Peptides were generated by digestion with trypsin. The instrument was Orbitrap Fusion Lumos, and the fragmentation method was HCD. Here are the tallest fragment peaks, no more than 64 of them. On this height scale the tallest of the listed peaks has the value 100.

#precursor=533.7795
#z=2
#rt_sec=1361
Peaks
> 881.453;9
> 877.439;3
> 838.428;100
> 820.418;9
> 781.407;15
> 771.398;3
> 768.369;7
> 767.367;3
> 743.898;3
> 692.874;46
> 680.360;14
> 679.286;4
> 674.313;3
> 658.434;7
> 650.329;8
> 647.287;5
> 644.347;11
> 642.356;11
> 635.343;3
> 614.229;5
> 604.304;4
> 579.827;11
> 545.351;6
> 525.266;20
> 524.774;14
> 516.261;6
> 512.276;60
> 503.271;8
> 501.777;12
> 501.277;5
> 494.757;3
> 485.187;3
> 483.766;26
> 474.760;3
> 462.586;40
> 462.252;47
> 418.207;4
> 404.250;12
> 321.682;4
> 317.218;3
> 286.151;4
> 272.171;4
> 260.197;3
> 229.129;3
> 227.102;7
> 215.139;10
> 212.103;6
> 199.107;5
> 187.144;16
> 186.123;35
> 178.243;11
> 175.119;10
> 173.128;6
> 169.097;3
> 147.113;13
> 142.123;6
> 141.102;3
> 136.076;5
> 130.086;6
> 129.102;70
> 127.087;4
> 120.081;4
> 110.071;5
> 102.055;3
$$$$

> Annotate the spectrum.
ion	m/z
immonium E	102.055
immonium F	120.081
y1-H2O	129.102
y1-NH3	130.086
y1	147.113
b2-NH3	212.103
b2	229.129
y2	260.197
b3	286.151
y3	317.218
y4	404.250
y9-H2O^2	474.760
y9^2	483.766
b5-H2O	516.261
prec-H2O^2	524.774
prec-NH3^2	525.266
y6	680.360
y7	781.407
y8-H2O	820.418
y8	838.428

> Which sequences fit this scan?
(+43.01)-GKGTFESGLK
Match confidence: 85%
Competing matches: none found